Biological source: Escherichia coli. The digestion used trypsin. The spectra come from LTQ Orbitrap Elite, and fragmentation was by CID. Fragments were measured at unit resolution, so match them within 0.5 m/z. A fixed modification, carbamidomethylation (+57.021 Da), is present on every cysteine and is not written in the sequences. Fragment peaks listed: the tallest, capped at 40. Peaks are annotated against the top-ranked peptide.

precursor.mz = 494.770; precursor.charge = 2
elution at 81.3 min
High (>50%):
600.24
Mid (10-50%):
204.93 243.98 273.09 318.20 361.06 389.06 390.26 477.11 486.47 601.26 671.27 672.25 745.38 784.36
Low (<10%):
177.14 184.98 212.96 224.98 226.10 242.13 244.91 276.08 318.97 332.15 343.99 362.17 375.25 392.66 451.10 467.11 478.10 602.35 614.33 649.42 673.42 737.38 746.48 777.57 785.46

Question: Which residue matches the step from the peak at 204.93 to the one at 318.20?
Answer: Subtraction gives 113.27, which matches the residue mass of leucine or isoleucine (L/I) (113.08).

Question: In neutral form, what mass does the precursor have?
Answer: 987.525 Da, where the mass equals 2 times (m/z − 1.00728).

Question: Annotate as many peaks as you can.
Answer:
- 177.14: a2
- 204.93: b2
- 243.98: y2
- 318.20: b3
- 375.25: y3
- 389.06: b4
- 392.66: y7²⁺
- 600.24: y5
- 601.26: y5 M+1
- 614.33: b6
- 671.27: y6
- 672.25: y6 M+1
- 745.38: b7
- 746.48: b7 M+1
- 784.36: y7
- 785.46: y7 M+1

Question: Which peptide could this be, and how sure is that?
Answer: FGLAPQMPK
P(correct): 99%